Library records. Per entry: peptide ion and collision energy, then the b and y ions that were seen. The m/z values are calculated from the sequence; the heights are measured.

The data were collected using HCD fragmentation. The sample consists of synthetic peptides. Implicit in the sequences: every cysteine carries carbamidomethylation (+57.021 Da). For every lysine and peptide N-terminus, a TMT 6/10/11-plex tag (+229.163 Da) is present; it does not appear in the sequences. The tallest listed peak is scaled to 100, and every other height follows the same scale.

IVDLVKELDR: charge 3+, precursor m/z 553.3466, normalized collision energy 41
175.119 100.0 "y_1" / 290.146 3.0 "y_2" / 343.254 23.0 "b_1" / 403.230 13.0 "y_3" / 442.323 11.0 "b_2" / 551.345 50.0 "y_7++" / 557.350 51.0 "b_3" / 563.884 23.0 "b_6++" /
608.859 9.0 "y_8++" / 628.405 30.0 "b_7++" / 658.393 15.0 "y_9++" / 670.434 16.0 "b_4" / 742.460 38.0 "b_9++" / 769.502 7.0 "b_5" / 889.530 3.0 "y_5"

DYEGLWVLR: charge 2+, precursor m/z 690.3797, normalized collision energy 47
175.119 100.0 "y_1" / 288.203 13.0 "y_2" / 345.197 58.0 "b_1" / 387.271 8.0 "y_3" / 508.260 19.0 "b_2" / 573.351 6.0 "y_4" / 637.303 27.0 "b_3" / 686.435 2.0 "y_5" /
694.325 83.0 "b_4" / 743.456 15.0 "y_6" / 807.409 47.0 "b_5" / 872.499 3.0 "y_7" / 993.488 6.0 "b_6" / 1035.562 14.0 "y_8"

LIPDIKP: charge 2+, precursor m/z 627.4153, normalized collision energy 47
343.254 100.0 "b_1" / 456.338 30.0 "b_2" / 473.328 3.0 "y_2" / 586.413 20.0 "y_3" / 668.418 10.0 "b_4" / 701.440 1.0 "y_4" / 798.492 14.0 "y_5" / 911.576 2.0 "y_6"

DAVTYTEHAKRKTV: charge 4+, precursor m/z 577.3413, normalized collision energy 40
110.071 63.1 "imm H" / 118.086 6.2 "y_1" / 345.197 61.5 "b_1" / 387.601 12.3 "y_6+++" / 416.234 66.2 "b_2" / 433.287 98.4 "y_7+++" / 476.301 9.2 "y_8+++" / 515.303 100.0 "b_3" /
564.338 10.8 "y_10+++" / 576.392 16.9 "y_3" / 580.898 26.1 "y_6++" / 598.021 26.1 "y_11+++" / 616.350 75.4 "b_4" / 631.044 16.9 "y_12+++" / 649.427 27.7 "y_7++" / 654.723 27.7 "y_13+++" /
713.948 20.0 "y_8++" / 764.472 36.9 "y_9++" / 779.414 26.1 "b_5" / 787.933 30.8 "b_10++" / 846.004 21.5 "y_10++" / 880.461 18.5 "b_6" / 896.528 56.9 "y_11++" / 1009.504 35.4 "b_7"